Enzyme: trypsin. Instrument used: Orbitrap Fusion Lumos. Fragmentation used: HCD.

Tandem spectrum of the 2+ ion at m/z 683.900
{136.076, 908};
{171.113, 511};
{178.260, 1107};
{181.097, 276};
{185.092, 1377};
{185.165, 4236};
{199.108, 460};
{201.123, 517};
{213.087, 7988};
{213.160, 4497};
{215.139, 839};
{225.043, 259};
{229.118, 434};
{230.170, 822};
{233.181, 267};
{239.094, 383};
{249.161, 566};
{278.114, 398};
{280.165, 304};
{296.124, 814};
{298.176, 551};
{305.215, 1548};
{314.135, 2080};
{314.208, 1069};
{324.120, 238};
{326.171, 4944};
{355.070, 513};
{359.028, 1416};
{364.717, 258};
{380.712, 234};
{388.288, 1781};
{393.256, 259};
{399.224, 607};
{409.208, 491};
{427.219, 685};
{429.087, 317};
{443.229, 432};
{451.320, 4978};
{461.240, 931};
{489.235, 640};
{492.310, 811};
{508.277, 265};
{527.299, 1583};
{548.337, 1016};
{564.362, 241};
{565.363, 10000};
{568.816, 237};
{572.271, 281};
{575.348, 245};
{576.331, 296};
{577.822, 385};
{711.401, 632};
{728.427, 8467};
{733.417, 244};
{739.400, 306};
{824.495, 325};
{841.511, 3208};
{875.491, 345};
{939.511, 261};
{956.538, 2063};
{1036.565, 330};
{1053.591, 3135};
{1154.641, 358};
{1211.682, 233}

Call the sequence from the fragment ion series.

Converting the precursor at m/z 683.900 (2+) to neutral mass gives 1365.785 Da.

y ions read from the C-terminal end; the starting point is water plus a proton (19.018):
y1 451.320: +432.302 = K(+304.21)
y2 565.363: +114.043 = N
y3 728.427: +163.064 = Y
y4 841.511: +113.084 = L/I
y5 956.538: +115.027 = D
y6 1053.591: +97.053 = P
y7 1154.641: +101.050 = T
Beyond the last y ion, up to the whole peptide (MH+): 212.15 = a gap that fits L/I + V (order open)

b ions: N-terminus first, starting mass one proton (1.007):
b2 213.160: +212.153 = a gap that fits L/I + V (order open)
b3 314.208: +101.048 = T

Putting the steps together: <212.153>TPDLYNK(tmtpro). This is not a full sequence. L is written for L/I.

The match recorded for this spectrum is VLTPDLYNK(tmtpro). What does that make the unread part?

Gap 212.153 -> VL (212.152)
Calculated mass 1365.783 Da; observed 1365.785 Da.

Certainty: 0.99
Matched peaks:
ion	m/z
Y immonium	136.076
int TP-CO	171.113
int TP-H2O	181.097
int PD-CO	185.092
a2	185.165
int TP	199.108
int DL-CO	201.123
int PD	213.087
b2	213.160
int LT	215.139
int DL	229.118
int YN	278.114
int TPD-H2O	296.124
whole tag	305.215
int TPD	314.135
b3	314.208
int PDL	326.171
int LTPD	427.219
y1	451.320
int PDLY	489.235
b5-H2O	508.277
y6^2+	527.299
y2-NH3	548.337
y2	565.363
y7-H2O^2+	568.816
y7^2+	577.822
y3-NH3	711.401
y3	728.427
y4	841.511
y5-NH3	939.511
y5	956.538
y6-NH3	1036.565
y6	1053.591
y7	1154.641